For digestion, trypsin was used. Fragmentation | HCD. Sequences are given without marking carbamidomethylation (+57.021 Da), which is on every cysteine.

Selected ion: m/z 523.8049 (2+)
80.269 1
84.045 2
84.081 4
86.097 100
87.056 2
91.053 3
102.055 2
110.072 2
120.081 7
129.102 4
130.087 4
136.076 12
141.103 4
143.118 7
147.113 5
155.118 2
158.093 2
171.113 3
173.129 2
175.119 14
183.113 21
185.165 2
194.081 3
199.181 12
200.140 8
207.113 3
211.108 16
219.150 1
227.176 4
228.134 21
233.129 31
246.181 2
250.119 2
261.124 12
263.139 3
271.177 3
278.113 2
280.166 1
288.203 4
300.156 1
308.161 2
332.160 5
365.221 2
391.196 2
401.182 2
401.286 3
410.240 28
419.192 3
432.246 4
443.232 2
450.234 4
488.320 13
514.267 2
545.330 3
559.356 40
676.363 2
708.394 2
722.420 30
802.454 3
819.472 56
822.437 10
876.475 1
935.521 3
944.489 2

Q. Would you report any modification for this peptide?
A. Negative.

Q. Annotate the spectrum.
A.
y1 +R: 175.119
y2 +L: 288.203
y3 +I: 401.286
y4 +S: 488.320
y5 +A: 559.356
y6 +Y: 722.420
y7 +P: 819.472
y7(2+): 410.240
b2 +LN: 228.134
y1-NH3: 158.093
y2-NH3: 271.177
b2-NH3: 211.108
b3-NH3: 308.161
a2: 200.140
internal IL-CO: 199.181
internal IL: 227.176
internal PY-CO: 233.129
internal PY: 261.124
internal PYA: 332.160
internal PYAS: 419.192
Imm-L/I: 86.097
Imm-N: 87.056
Imm-Y: 136.076

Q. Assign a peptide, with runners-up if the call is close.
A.
#1 LNPYASILR (99%)